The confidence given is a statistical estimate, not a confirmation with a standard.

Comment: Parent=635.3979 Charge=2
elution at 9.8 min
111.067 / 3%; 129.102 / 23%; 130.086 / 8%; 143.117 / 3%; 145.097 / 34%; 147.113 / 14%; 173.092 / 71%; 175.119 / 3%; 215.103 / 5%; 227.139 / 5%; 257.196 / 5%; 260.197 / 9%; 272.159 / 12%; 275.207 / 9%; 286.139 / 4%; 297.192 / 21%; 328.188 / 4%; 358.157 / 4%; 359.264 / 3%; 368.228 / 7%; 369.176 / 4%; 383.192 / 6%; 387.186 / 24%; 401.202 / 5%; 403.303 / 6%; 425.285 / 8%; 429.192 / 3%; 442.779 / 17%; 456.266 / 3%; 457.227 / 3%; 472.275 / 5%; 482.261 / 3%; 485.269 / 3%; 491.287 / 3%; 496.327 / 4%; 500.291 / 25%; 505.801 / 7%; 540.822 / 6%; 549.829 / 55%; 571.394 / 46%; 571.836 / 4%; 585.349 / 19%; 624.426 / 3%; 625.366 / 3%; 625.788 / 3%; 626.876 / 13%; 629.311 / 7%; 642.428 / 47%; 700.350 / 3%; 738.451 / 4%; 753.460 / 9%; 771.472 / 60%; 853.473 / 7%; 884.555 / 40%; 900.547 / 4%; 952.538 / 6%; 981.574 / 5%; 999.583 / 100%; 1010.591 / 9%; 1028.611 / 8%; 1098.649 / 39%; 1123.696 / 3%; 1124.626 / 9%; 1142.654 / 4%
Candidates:
* KIQDKQAVVLK 0.90
Elemental formula: C57H104N16O16 | Bond coverage: 6 of 10 | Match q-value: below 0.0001 | Protein match: Uncharacterized protein (Amuc_0126, B2ULS6) | Stretches of unproven order: K1-I2, K5-V8
Peaks accounted for: {"y1": 147.113, "y2": 260.197, "y3": 359.264, "y8": 900.547, "y9": 1028.611, "b4": 485.269, "b8²⁺": 456.266, "b9": 1010.591, "b9²⁺": 505.801, "b10": 1123.696, "y1-H2O": 129.102, "y1-NH3": 130.086, "precursor-NH3²⁺": 626.876}
Further peaks fit a co-eluting peptide: TAVDLEAPAKKK/2 at m/z 635.87, with b2 173.092, b3 272.159, y2 275.207, b4 387.186, y3 403.303, y5 571.394, b6 629.311, y6 642.428, b7 700.350, y7 771.472, y8 884.555, y9 999.583, y10 1098.649, b11 1124.626

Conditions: The material is from Akkermansia muciniphila ATCC BAA-835. The proteins had been digested by trypsin. Peptides were fragmented with HCD and the spectra were recorded on Orbitrap Exploris 480.